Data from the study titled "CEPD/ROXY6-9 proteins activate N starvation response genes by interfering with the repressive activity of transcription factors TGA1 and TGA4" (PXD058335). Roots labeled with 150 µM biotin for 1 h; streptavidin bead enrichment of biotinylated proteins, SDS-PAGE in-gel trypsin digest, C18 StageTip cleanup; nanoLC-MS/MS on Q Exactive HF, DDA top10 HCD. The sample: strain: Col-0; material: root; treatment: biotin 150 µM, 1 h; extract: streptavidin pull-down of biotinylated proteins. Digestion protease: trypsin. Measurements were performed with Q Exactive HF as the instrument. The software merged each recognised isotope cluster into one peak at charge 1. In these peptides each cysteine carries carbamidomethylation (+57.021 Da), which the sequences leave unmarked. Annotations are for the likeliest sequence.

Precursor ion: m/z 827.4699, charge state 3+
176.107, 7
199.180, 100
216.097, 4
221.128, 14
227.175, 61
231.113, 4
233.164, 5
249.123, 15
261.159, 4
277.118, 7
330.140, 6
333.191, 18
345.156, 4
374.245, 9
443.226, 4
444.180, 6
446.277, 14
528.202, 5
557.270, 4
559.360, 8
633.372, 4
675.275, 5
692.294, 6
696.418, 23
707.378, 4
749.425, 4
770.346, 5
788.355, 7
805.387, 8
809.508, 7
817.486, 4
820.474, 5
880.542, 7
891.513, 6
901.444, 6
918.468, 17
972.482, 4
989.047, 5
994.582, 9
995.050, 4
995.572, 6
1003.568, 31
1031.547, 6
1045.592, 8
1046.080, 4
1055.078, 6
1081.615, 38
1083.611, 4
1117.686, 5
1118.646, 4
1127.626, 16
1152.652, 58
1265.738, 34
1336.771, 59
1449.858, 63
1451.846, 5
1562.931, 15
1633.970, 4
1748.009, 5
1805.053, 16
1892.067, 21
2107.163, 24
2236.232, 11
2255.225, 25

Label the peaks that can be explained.
y2 +WK 333.191, y3 +L 446.277, y4 +L 559.360, y5 +H 696.418, y6 +I 809.508, y7 +A 880.542, y8 +N 994.582, y9 +S 1081.615, y10 +A 1152.652, y11 +L 1265.738, y11++ 633.372, y12 +A 1336.771, y13 +L 1449.858, y14 +I 1562.931, y15 +A 1633.970, y15++ 817.486, y16 +N 1748.009, y17 +G 1805.053, y18 +S 1892.067, y19++ +N 1003.568, y20 +T 2107.163, y21++ +F 1127.626, b2 +LI 227.175, b3 +F 374.245, b9 918.468, b10 +I 1031.547, y19-NH3++ 995.050, y21-H2O 2236.232, b9-NH3 901.444, a2 199.180, int. TN 216.097, int. FT-CO 221.128, int. FT-H2O 231.113, int. IF-CO 233.164, int. FT 249.123, int. IF 261.159, int. SGNA 330.140

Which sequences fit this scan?
  LIFTNSGNAILALASNAIHLLWK 99%

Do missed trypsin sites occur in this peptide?
None present.

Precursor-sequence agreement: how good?
The theoretical m/z is 827.4723, which gives an error of -2.9 ppm.